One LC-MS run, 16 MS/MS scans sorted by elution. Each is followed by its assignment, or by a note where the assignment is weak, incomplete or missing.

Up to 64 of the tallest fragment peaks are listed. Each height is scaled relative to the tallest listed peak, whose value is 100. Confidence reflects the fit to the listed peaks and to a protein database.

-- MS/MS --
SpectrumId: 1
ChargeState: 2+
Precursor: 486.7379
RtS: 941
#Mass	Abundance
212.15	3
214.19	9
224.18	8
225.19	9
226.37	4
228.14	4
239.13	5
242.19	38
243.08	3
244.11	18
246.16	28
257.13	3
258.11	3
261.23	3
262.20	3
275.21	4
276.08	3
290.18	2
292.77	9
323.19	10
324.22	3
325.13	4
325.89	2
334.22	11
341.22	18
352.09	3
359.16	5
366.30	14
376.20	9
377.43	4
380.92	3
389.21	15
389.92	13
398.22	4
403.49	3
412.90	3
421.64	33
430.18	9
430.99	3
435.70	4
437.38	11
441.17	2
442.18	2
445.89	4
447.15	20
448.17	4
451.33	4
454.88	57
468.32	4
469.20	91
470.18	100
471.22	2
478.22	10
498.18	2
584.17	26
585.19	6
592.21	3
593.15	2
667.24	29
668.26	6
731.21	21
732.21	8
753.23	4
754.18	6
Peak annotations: 376.20 = y3 | 447.15 = y4 | 584.17 = y5 | 292.77 = y5^2 | 731.21 = y6 | 366.30 = y6^2 | 242.19 = b2 | 389.21 = b3 | 244.11 = y2-H2O | 359.16 = y3-NH3 | 225.19 = b2-NH3 | 214.19 = a2 | 430.18 = y7^2 or y4-NH3 | 448.17 = y4+i | 585.19 = y5+i | 732.21 = y6+i
Hits:
* LQM[+15.9949]HANSR (confidence 99%)
Calculated mass: 971.4607 Da | Explained intensity: 29% | Bond coverage: 4 of 7 | Taxon: Bacillus subtilis

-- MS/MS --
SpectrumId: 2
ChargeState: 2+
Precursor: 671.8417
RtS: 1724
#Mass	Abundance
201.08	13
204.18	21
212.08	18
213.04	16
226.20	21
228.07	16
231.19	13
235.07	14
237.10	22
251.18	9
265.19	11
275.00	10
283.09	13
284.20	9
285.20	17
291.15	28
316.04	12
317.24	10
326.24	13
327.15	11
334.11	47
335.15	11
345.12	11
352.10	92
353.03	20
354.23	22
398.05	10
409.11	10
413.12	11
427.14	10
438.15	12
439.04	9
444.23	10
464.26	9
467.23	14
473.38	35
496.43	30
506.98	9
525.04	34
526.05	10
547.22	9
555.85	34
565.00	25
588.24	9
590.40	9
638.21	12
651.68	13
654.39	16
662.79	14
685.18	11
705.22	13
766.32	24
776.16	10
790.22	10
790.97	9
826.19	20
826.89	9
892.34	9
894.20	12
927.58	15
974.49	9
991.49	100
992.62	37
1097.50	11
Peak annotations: 204.18 = y2 | 291.15 = y3 | 438.15 = y4 | 525.04 = y5 | 638.21 = y6 | 766.32 = y8 | 991.49 = y10 | 496.43 = y10^2 | 565.00 = y11^2 | 352.10 = b3 | 705.22 = b7 | 974.49 = y10-NH3 | 555.85 = y11-H2O^2 | 334.11 = b3-H2O | 662.79 = parent-H2O^2 | 353.03 = b3+i | 526.05 = y5+i | 992.62 = y10+i
Hits:
* DVHPQGAISFSGK (confidence 99%)
Calculated mass: 1341.6677 Da | Explained intensity: 49% | Bond coverage: 8 of 12 | Taxon: Bacillus subtilis

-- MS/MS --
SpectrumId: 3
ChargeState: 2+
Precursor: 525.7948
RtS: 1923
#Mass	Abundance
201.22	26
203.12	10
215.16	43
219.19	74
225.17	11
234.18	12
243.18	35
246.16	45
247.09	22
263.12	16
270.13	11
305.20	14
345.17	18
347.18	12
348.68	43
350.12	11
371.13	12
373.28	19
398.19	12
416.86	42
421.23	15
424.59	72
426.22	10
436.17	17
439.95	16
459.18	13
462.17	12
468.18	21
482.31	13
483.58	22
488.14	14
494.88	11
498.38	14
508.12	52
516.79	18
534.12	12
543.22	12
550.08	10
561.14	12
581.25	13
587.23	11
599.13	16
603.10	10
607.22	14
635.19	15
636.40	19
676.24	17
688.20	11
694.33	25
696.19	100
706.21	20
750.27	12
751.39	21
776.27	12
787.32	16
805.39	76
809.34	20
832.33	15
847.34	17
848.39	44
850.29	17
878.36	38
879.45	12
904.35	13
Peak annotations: 246.16 = y2 | 345.17 = y3 | 508.12 = y4 | 607.22 = y5 | 694.33 = y6 | 850.29 = y8 | 482.31 = y9^2 | 270.13 = b3 | 543.22 = b6 | 706.21 = b7 | 805.39 = b8 | 904.35 = b9 | 787.32 = b8-H2O | 426.22 = b5-H2O or y8^2 | 516.79 = parent-H2O^2
Hits:
* SLS[-18.0106]SSVYVVK (confidence 40%)
* SLSS[-18.0106]SVYVVK (confidence 35%)
* SLSSS[-18.0106]VYVVK (confidence 15%)
Positional isomers that this scan does not fully resolve.
Taxon: Bacillus subtilis

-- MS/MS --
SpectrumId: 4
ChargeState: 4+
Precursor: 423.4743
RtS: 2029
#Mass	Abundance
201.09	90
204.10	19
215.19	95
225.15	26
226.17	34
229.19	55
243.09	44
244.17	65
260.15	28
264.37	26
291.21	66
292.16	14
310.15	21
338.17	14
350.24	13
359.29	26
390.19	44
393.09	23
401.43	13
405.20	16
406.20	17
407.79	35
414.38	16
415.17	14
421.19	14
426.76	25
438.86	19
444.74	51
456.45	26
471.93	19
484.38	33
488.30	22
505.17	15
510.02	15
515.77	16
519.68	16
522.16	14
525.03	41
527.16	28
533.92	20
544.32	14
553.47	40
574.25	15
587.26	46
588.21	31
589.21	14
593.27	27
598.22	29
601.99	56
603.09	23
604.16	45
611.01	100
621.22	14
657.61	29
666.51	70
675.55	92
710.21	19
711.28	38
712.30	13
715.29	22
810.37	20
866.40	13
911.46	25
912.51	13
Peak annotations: 204.10 = y2 | 291.21 = y3 | 390.19 = y4 | 527.16 = y5 | 598.22 = y6 | 711.28 = y7 | 810.37 = y8 | 911.46 = y9 | 456.45 = y9^2 | 525.03 = y10^2 | 553.47 = y11^2 | 611.01 = y12^2 | 407.79 = y12^3 | 675.55 = y13^2 | 229.19 = b2 | 201.09 = a2 | 515.77 = b15^3 or y10-H2O^2 | 712.30 = y7+i | 912.51 = y9+i
Hits:
* VELEN[+0.9840]GHTVLAHVSGK (confidence 90%)
Calculated mass: 1689.8686 Da | Explained intensity: 39% | Bond coverage: 13 of 15 | Taxon: Bacillus subtilis

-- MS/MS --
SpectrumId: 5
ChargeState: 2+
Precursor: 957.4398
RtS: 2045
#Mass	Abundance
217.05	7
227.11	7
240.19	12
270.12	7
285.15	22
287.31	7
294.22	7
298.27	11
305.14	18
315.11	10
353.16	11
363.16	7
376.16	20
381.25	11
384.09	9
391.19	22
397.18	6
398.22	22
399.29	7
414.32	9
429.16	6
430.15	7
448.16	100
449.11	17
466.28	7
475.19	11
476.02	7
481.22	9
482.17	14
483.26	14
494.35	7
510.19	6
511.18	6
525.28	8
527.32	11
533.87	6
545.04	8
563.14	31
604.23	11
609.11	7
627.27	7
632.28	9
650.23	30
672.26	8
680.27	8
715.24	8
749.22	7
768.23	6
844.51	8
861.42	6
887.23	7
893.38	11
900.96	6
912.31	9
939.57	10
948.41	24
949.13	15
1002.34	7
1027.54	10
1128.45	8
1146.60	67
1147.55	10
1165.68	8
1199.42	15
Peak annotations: 294.22 = y2 | 391.19 = y3 | 448.16 = y4 | 563.14 = y5 | 650.23 = y6 | 749.22 = y7 | 912.31 = y8 | 1027.54 = y9 | 1199.42 = y11 | 893.38 = y16^2 | 315.11 = b2 | 429.16 = b3 | 715.24 = b6 | 887.23 = b8 | 1002.34 = b9 | 430.15 = y4-H2O | 632.28 = y6-H2O | 627.27 = b5-NH3 | 948.41 = parent-H2O^2 | 449.11 = y4+i
Hits:
* KWNTNAGDDYVSN[+0.9840]GPFK (confidence 98%)
Calculated mass: 1912.8592 Da | Explained intensity: 41% | Bond coverage: 12 of 16 | Taxon: Bacillus subtilis

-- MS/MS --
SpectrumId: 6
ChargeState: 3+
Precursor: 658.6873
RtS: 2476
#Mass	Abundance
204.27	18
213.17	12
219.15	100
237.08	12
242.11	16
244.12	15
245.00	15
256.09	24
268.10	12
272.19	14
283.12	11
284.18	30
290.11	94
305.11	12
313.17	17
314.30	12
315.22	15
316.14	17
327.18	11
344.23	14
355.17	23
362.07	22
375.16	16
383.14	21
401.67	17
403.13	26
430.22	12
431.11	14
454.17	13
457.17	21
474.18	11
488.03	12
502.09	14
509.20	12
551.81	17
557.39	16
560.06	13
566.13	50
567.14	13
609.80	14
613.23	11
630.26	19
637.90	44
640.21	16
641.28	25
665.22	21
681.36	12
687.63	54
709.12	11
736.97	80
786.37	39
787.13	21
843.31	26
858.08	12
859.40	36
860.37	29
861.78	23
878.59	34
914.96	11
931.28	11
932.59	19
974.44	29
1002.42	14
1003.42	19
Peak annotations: 204.27 = y2 | 305.11 = y3 | 362.07 = y4 | 509.20 = y5 | 566.13 = y6 | 665.22 = y7 | 859.40 = y9 | 974.44 = y10 | 488.03 = y10^2 | 551.81 = y11^2 | 637.90 = y13^2 | 687.63 = y14^2 | 736.97 = y15^2 | 786.37 = y16^2 | 878.59 = y18^2 | 219.15 = b2 | 290.11 = b3 | 403.13 = b4 | 567.14 = y6+i
Hits:
* FAALVVVGDKN[+0.9840]GHVGFGTGK (confidence 98%)
Calculated mass: 1973.0371 Da | Explained intensity: 49% | Bond coverage: 15 of 19 | Taxon: Bacillus subtilis

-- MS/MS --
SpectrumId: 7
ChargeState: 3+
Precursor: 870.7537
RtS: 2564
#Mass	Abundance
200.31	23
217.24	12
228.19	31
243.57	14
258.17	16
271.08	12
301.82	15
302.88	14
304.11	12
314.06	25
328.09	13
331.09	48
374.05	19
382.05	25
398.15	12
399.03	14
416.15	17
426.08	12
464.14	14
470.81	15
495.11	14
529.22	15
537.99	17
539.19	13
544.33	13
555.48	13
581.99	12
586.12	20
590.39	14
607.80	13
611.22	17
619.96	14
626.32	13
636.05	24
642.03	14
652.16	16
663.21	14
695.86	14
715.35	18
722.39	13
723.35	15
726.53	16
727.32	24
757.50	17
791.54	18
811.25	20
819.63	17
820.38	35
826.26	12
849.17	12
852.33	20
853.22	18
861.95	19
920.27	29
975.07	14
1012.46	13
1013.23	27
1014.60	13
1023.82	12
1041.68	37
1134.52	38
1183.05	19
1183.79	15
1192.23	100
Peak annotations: 331.09 = y2 | 727.32 = y13^2 | 820.38 = y14^2 | 1041.68 = y18^2 | 1134.52 = y20^2 | 1192.23 = y21^2 | 228.19 = b2 | 529.22 = b5 | 723.35 = b13^2 | 626.32 = b6-NH3
Hits:
* NIDGENQTVWSSNN[+0.9840]YLGLASDRR (confidence 40%)
* NIDGENQTVWSSN[+0.9840]NYLGLASDRR (confidence 30%)
* another sequence or form (confidence 30%)

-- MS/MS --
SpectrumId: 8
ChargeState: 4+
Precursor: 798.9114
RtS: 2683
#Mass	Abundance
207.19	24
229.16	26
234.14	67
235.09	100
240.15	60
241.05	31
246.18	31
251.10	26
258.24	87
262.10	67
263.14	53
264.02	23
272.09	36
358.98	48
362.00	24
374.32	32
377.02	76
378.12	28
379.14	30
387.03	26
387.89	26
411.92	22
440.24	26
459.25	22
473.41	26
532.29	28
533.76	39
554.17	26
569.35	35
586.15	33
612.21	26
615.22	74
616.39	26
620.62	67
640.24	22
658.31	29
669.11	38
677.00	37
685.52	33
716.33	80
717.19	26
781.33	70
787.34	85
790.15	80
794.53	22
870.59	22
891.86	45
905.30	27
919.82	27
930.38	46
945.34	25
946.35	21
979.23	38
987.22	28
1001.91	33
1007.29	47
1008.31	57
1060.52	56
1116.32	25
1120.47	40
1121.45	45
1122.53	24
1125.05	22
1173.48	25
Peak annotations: 272.09 = y2 | 716.33 = y6 | 787.34 = y7 | 945.34 = y9 | 473.41 = y9^2 | 1060.52 = y10 | 1173.48 = y11 | 987.22 = y18^2 | 658.31 = y18^3 | 930.38 = y25^3 | 979.23 = y26^3 | 1121.45 = b9 | 1125.05 = b19^2 | 387.03 = b3-H2O | 870.59 = b15-H2O^2 | 377.02 = a3 | 615.22 = b5 or y5 | 794.53 = parent-H2O^4 | 717.19 = y6+i | 1122.53 = b9+i
Hits:
* EQFPILHQQVN[+0.9840]GHDLVYLDSAATSQKPR (confidence 60%)
* EQFPILHQQVNGHDLVYLDSAATSQKPR selected as M+1 (confidence 10%)
* another sequence or form (confidence 30%)
Either deamidation, or the instrument picked a heavier isotope.

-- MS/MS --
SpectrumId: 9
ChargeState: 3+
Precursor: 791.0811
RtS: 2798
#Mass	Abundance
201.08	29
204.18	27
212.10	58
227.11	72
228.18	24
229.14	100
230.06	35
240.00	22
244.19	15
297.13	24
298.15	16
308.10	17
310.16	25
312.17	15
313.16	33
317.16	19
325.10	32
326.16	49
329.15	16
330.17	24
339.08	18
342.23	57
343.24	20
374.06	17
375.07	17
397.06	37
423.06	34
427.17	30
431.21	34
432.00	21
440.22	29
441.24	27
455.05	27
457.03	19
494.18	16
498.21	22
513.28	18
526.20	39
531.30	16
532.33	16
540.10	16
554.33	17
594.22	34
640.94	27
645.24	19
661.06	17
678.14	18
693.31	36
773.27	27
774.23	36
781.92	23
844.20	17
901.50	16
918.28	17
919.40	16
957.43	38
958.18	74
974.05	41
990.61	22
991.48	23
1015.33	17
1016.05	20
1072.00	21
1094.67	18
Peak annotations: 204.18 = y2 | 317.16 = y3 | 374.06 = y4 | 431.21 = y5 | 594.22 = y6 | 693.31 = y7 | 957.43 = y18^2 | 1015.33 = y19^2 | 1072.00 = y20^2 | 229.14 = b2 | 342.23 = b3 | 457.03 = b4 | 554.33 = b5 | 901.50 = y9-H2O | 212.10 = b2-NH3 | 325.10 = b3-NH3 | 440.22 = b4-NH3 | 201.08 = a2
Hits:
* NNLDPEVAEKPEDLIVYGGIGK selected as M+1 (confidence 99%)
Calculated mass: 2369.2115 Da | Explained intensity: 34% | Bond coverage: 10 of 21 | Taxon: Bacillus subtilis

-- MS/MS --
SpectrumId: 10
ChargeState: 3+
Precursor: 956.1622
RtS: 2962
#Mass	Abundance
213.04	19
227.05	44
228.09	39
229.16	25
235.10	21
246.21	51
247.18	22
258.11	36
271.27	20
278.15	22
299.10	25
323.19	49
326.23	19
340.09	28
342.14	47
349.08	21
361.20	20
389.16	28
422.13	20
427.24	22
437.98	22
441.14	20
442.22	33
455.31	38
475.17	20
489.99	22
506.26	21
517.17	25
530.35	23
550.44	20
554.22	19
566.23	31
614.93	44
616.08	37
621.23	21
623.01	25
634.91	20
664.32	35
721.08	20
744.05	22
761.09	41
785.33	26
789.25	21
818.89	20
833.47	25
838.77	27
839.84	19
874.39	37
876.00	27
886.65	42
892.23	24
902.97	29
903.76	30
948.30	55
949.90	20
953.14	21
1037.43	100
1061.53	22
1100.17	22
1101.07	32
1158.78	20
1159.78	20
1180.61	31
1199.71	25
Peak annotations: 246.21 = y2 | 361.20 = y3 | 948.30 = y8 | 1061.53 = y9 | 818.89 = y14^2 | 323.19 = b3 | 530.35 = b11^2 | 664.32 = b14^2 | 785.33 = b16^2 | 902.97 = b18^2 | 874.39 = b25^3 | 949.90 = parent-H2O^3
Hits:
* KGHPEPEGAVGVAPEIVHLVETEEDVK selected as M+1 (confidence 90%)
Calculated mass: 2864.4556 Da | Explained intensity: 21% | Bond coverage: 9 of 26 | Taxon: Bacillus subtilis

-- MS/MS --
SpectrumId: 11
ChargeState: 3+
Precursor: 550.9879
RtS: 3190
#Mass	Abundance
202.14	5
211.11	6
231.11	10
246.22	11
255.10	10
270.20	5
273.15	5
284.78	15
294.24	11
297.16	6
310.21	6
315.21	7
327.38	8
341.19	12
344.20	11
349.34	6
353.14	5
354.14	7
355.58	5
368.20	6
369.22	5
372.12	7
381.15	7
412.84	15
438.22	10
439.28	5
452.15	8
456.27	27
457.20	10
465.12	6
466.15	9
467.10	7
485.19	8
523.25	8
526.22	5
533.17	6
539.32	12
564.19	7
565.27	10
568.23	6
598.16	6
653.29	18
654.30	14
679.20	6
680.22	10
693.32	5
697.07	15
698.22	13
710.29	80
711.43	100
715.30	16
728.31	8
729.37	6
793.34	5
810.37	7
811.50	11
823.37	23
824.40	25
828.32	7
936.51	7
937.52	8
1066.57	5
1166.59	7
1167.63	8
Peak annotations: 246.22 = y2 | 456.27 = y4 | 539.32 = y5 | 270.20 = y5^2 | 653.29 = y6 | 710.29 = y7 | 823.37 = y8 | 936.51 = y9 | 533.17 = y10^2 | 1166.59 = y11 | 372.12 = b4 | 485.19 = b5 | 715.30 = b7 | 828.32 = b8 | 341.19 = y3-H2O | 438.22 = y4-H2O | 693.32 = y7-NH3 | 354.14 = b4-H2O | 568.23 = b6-H2O | 810.37 = b8-H2O | 344.20 = a4
Hits:
* VANSITELIGNT[-18.0106]PIVK (confidence 90%)
Calculated mass: 1649.9352 Da | Explained intensity: 39% | Bond coverage: 10 of 15 | Taxon: Bacillus subtilis

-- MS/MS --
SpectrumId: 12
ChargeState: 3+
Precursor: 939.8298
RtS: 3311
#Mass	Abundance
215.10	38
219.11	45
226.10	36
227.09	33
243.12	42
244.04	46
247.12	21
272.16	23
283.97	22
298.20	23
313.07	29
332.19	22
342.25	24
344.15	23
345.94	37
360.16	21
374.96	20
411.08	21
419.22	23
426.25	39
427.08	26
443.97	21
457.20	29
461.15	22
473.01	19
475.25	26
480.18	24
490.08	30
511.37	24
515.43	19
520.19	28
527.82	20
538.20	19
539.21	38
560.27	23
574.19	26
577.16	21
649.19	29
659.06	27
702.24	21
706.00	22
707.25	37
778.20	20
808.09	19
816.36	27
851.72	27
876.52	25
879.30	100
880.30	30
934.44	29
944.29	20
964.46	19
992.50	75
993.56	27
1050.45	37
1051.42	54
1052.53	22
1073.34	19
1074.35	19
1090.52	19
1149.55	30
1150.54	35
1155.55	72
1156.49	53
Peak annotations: 702.24 = y5 | 944.29 = y7 | 1073.34 = y8 | 313.07 = b3 | 539.21 = b5 | 574.19 = b11^2 | 992.50 = b19-H2O^2 | 426.25 = b4 or b8^2
Hits:
* KLAILPQSPQAPEGLTVEELC[+57.0215]YFGR selected as M+1 (confidence 60%)
* another sequence or form (confidence 40%)

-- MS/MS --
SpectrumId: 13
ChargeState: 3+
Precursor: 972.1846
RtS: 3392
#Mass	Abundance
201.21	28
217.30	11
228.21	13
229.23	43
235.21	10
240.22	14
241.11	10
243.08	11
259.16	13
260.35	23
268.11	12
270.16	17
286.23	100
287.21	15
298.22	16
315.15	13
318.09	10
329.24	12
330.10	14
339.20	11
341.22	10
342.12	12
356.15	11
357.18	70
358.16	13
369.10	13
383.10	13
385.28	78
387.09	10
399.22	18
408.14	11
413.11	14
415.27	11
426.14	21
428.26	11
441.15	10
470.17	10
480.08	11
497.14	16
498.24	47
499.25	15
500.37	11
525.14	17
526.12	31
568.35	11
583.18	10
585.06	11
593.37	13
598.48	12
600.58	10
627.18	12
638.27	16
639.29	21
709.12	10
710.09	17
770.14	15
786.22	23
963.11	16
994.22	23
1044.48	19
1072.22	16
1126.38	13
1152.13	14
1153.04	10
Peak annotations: 260.35 = y2 | 357.18 = y3 | 428.26 = y4 | 1044.48 = y20^2 | 1152.13 = y22^2 | 229.23 = b2 | 286.23 = b3 | 385.28 = b4 | 498.24 = b5 | 268.11 = b3-H2O | 593.37 = b6-H2O | 201.21 = a2 | 358.16 = y3+i
Hits:
* DLGVIISETPAVSAAVYTQSHFQAAPIK selected as M+1 (confidence 85%)
* another sequence or form (confidence 15%)
Calculated mass: 2912.5284 Da | Explained intensity: 40% | Bond coverage: 9 of 27 | Taxon: Bacillus subtilis

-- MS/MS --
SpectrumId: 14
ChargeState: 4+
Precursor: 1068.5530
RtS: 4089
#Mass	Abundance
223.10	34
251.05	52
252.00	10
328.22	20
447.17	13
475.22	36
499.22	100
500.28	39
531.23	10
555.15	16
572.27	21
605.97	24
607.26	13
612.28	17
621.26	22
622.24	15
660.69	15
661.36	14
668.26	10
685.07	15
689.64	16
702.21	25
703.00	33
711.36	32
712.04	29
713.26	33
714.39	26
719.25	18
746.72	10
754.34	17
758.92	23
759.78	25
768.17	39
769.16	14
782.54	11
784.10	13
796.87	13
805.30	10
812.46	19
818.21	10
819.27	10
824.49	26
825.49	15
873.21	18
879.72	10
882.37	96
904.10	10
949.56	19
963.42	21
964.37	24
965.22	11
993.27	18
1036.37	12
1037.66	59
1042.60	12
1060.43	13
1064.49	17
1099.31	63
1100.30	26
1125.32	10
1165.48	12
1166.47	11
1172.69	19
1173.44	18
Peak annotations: 499.22 = y4 | 612.28 = y5 | 713.26 = y6 | 812.46 = y7 | 949.56 = y8 | 475.22 = y8^2 | 1036.37 = y9 | 1165.48 = y10 | 1099.31 = y19^2 | 1172.69 = y20^2 | 251.05 = b2 | 621.26 = b5 | 1060.43 = b10 | 660.69 = b12^2 | 711.36 = b13^2 | 768.17 = b14^2 | 824.49 = b15^2 | 882.37 = b16^2 | 963.42 = b17^2 | 447.17 = b4-H2O | 223.10 = a2 | 500.28 = y4+i | 1166.47 = y10+i
Hits:
* HLTLRPPGSTPYTLLDYFPDDFMIVVDESHVTIPQVR selected as M+2 (confidence 99%)
Calculated mass: 4268.1616 Da | Explained intensity: 51% | Bond coverage: 17 of 36 | Taxon: Bacillus subtilis

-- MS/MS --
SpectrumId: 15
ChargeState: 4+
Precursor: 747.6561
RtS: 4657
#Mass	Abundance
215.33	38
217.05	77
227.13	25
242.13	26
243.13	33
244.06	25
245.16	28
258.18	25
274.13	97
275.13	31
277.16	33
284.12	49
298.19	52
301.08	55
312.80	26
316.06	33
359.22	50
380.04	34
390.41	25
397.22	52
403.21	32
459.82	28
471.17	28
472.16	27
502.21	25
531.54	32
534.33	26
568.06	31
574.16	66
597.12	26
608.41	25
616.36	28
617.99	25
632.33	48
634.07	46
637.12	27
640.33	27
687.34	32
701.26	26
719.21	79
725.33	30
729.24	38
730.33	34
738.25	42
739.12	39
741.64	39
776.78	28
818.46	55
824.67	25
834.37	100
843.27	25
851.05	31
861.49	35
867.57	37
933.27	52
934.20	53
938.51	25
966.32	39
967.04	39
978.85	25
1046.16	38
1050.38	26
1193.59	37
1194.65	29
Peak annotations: 284.12 = y2 | 397.22 = y3 | 597.12 = y5 | 725.33 = y6 | 824.67 = y7 | 938.51 = y8 | 978.85 = y17^2 | 867.57 = y24^3 | 217.05 = b2 | 274.13 = b3 | 534.33 = b5
Hits:
* SEGIFAGAAIIKEGFSLLDENVQSILHK selected as M+1 (confidence 40%)
* another sequence or form (confidence 60%)

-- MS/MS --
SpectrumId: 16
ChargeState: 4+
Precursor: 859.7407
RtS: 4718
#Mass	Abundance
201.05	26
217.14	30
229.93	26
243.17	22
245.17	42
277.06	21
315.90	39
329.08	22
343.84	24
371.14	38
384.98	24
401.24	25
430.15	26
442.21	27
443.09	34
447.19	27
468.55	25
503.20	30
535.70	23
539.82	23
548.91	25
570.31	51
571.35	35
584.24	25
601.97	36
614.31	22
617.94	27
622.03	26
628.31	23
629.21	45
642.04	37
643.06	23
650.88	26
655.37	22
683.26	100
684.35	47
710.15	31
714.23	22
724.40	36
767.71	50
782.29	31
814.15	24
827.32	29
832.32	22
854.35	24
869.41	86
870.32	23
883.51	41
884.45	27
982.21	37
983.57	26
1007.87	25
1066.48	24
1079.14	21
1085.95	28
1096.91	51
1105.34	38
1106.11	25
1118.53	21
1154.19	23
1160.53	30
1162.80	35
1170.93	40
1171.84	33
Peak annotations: 371.14 = y3 | 442.21 = y4 | 570.31 = y5 | 683.26 = y6 | 782.29 = y7 | 869.41 = y8 | 982.21 = y9 | 1105.34 = b21^2 | 1170.93 = b22^2 | 854.35 = b8-H2O or y16-H2O^2 | 684.35 = y6+i | 870.32 = y8+i
Hits:
* VSTVEEVKALAELPSREGLLSMLLSVLQAPVR selected as M+1 (confidence 90%)
Calculated mass: 3433.9218 Da | Explained intensity: 27% | Bond coverage: 9 of 31 | Taxon: Bacillus subtilis

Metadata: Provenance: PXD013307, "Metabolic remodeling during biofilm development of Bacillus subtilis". Species of origin: Bacillus subtilis subsp. subtilis NCIB 3610 = ATCC 6051 = DSM 10. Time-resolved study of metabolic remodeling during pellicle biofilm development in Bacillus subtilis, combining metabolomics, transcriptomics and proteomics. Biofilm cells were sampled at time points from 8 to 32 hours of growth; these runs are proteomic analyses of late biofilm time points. Experimental condition: strain: NCIB 3610; material: pellicle biofilm cells; time: 32 h. Digestion enzyme: trypsin. Tandem mass spectra were obtained by HCD. Expect fragment mass errors of up to 0.5 m/z.